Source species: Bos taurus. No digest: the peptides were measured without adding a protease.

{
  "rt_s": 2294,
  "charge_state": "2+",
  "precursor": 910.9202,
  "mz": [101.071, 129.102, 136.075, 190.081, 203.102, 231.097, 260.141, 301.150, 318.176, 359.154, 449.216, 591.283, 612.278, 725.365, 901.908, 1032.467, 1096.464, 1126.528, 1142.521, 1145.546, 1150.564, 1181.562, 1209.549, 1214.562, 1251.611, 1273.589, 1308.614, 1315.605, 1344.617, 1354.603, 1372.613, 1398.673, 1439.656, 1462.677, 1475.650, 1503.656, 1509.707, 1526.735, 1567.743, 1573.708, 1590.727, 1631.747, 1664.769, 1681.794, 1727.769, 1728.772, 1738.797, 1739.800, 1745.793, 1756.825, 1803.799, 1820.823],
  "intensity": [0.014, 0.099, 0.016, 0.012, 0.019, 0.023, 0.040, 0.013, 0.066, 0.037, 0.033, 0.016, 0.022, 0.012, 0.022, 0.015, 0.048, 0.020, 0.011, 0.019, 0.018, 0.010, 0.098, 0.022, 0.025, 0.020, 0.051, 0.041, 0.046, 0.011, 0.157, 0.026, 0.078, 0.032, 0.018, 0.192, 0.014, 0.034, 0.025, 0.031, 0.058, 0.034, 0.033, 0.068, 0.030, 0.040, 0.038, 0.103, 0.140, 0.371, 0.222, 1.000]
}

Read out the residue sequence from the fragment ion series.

Neutral mass 1819.826 Da (precursor m/z 910.9202, 2+).

From a start of water plus a proton (19.018), the y ions read from the C-terminal end:
y2 190.081: +171.063 = a gap that fits G + N (order open)
y3 318.176: +128.095 = K
y4 449.216: +131.040 = M
y5 612.278: +163.062 = Y
y6 725.365: +113.087 = L/I
y(n) 1214.562: +489.197 = an unresolved gap
y(n) 1315.605: +101.043 = T
y(n) 1462.677: +147.072 = F
y(n) 1590.727: +128.050 = Q
The gap from the last y ion to the whole peptide (MH+) is 230.11, which corresponds to a gap that fits E + T, or M + V (order open)

b series, N-terminal end first, starting from the mass of a proton (1.007):
b2 231.097: +230.090 = a gap that fits E + T, or M + V (order open)
b3 359.154: +128.057 = Q
b(n) 1096.464: +737.310 = an unresolved gap
b(n) 1209.549: +113.085 = L/I
b(n) 1372.613: +163.064 = Y
b(n) 1503.656: +131.043 = M
b(n) 1631.747: +128.091 = K
b(n) 1745.793: +114.046 = N
(MH+ - H2O) less the final b ion: 57.03 = G

Combined: <gap 230.090>QFT<gap 489.197>LYMKNG. These steps give only the mass of each gap. L is written for L/I.

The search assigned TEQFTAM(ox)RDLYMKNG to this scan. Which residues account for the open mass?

TE accounts for the 230.090 gap (calc. 230.090).
AM(ox)RD accounts for the 489.197 gap (calc. 489.201).
Peptide mass: 1819.823 Da (calculated).

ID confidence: 99%
What each peak is:
| m/z | ion |
|---|---|
| 190.081 | y2 +NG |
| 318.176 | y3 +K |
| 449.216 | y4 +M |
| 612.278 | y5 +Y |
| 725.365 | y6 +L |
| 1214.562 | y10 |
| 1315.605 | y11 +T |
| 1462.677 | y12 +F |
| 1590.727 | y13 +Q |
| 231.097 | b2 +TE |
| 359.154 | b3 +Q |
| 1096.464 | b9 |
| 1209.549 | b10 +L |
| 1372.613 | b11 +Y |
| 1503.656 | b12 +M |
| 1631.747 | b13 +K |
| 1745.793 | b14 +N |
| 301.150 | y3-NH3 |
| 1150.564 | y10-CH4SO |
| 1251.611 | y11-CH4SO |
| 1398.673 | y12-CH4SO |
| 1526.735 | y13-CH4SO |
| 1573.708 | y13-NH3 |
| 1032.467 | b9-CH4SO |
| 1145.546 | b10-CH4SO |
| 1308.614 | b11-CH4SO |
| 1354.603 | b11-H2O |
| 1439.656 | b12-CH4SO |
| 1567.743 | b13-CH4SO |
| 1681.794 | b14-CH4SO |
| 1727.769 | b14-H2O |
| 1728.772 | b14-NH3 |
| 203.102 | a2 |
| 1181.562 | a10 |
| 1344.617 | a11 |
| 1475.650 | a12 |
| 901.908 | precursor-H2O++ |
| 1820.823 | precursor |
| 101.071 | Imm-Q |
| 136.075 | Imm-Y |